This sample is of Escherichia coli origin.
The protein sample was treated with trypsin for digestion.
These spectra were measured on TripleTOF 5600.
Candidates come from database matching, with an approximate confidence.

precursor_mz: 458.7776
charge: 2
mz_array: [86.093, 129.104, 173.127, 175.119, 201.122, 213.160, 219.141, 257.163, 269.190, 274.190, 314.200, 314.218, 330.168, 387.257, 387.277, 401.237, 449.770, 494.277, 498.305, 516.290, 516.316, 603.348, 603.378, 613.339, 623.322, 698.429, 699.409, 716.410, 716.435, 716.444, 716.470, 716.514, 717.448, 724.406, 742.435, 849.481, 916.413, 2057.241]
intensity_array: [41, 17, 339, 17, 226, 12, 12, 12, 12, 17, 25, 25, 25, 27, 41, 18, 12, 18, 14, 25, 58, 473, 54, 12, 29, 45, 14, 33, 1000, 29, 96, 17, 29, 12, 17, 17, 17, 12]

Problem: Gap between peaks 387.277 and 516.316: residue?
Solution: The peaks are 129.039 apart, matching glutamate (E) with residue mass 129.043.

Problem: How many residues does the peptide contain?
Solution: The peptide has 8 residues.

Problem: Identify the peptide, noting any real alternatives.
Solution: SILSELVR
Posterior probability: 99%

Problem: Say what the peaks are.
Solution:
a(2)	173.127
y(1)	175.119
b(2)	201.122
int. LV	213.160
y(2)-NH3	257.163
y(2)	274.190
int. LSE	330.168
y(3)	387.277
b(4)	401.237
parent-H2O 2+	449.770
y(4)-H2O	498.305
y(4)	516.316
y(5)	603.348
y(6)-H2O	698.429
y(6)-NH3	699.409
y(6)	716.435
b(7)	742.435

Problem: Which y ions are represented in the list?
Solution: y1, y2, y3, y4, y5 and y6.

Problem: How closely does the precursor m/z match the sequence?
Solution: The calculated m/z is 458.7767, so the error is +1.9 ppm.

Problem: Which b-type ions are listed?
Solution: b2, b4 and b7.

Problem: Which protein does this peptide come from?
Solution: Large ribosomal subunit protein uL4 (rplD, P60725), residues 107 to 114.